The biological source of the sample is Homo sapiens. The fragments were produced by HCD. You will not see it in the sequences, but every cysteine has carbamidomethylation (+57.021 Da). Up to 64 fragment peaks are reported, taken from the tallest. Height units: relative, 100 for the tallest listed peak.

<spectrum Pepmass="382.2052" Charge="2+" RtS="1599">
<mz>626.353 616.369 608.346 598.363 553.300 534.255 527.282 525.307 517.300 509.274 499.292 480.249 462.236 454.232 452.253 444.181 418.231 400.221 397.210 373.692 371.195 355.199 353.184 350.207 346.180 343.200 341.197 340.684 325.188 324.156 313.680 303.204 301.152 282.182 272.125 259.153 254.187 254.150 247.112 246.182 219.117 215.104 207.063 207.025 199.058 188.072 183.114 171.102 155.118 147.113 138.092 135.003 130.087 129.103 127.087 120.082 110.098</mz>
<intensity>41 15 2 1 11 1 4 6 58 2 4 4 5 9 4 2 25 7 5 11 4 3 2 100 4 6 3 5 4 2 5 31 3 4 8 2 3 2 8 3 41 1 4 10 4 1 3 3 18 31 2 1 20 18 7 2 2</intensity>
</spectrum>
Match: M[Oxidation]VVDGVK (high)
PTMs: oxidation on M1
Error: +1.7 ppm
Explained intensity: 73%
Bonds covered: 6 of 6
Protein match: Creatine kinase B-type (CKB, P12277)
Stretches of unproven order: none
Fragment ions:
m/z 129.103: y1-H2O
m/z 130.087: y1-NH3
m/z 147.113: y1
m/z 183.114: b2-CH4SO
m/z 215.104: int VD
m/z 219.117: a2
m/z 246.182: y2
m/z 247.112: b2
m/z 259.153: y5(2+)
m/z 272.125: int VDG
m/z 282.182: b3-CH4SO
m/z 303.204: y3
m/z 346.180: b3
m/z 350.207: precursor-CH4SO(2+)
m/z 371.195: int VVDG
m/z 373.692: precursor-NH3(2+)
m/z 397.210: b4-CH4SO
m/z 400.221: y4-H2O
m/z 418.231: y4
m/z 454.232: b5-CH4SO
m/z 499.292: y5-H2O
m/z 517.300: y5
m/z 553.300: b6-CH4SO
m/z 598.363: y6-H2O
m/z 616.369: y6